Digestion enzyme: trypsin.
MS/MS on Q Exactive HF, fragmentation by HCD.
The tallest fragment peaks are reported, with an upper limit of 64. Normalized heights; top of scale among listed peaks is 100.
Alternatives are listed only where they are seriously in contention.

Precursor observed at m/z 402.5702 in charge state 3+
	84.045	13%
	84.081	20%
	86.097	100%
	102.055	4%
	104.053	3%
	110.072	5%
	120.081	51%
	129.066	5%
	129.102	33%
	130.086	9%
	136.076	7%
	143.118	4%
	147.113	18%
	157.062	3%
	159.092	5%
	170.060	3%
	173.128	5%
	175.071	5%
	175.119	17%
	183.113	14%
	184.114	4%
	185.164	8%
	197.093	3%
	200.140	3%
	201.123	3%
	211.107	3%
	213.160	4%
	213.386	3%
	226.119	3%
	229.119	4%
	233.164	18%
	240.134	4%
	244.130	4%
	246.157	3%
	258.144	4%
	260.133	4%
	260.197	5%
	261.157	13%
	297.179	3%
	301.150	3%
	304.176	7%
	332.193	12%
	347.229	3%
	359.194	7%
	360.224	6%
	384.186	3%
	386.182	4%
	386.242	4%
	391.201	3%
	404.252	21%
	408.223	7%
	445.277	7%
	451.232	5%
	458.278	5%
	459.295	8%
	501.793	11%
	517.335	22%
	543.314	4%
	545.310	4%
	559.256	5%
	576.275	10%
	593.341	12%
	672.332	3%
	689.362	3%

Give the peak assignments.
y1 +K 147.113, y2 +I 260.197, y3 +S 347.229, y4 +G 404.252, y5 +L 517.335, b2 +KD 244.130, b3 +F 391.201, b4++ +Q 260.133, b5 +G 576.275, b6 +L 689.362, y1-H2O 129.102, y1-NH3 130.086, y4-H2O 386.242, b2-H2O 226.119, b5-NH3 559.256, b6-NH3 672.332, int. SI-CO 173.128, int. SI-H2O 183.113, int. SI 201.123, int. LGS-H2O 240.134, int. LGS 258.144, immonium Q-NH3 84.045, immonium K-NH3 84.081, immonium L/I 86.097, immonium F 120.081, int. SI-H2O iso1 184.114

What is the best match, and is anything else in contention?
KDFQGLLGSIK
Assignment confidence: 0.90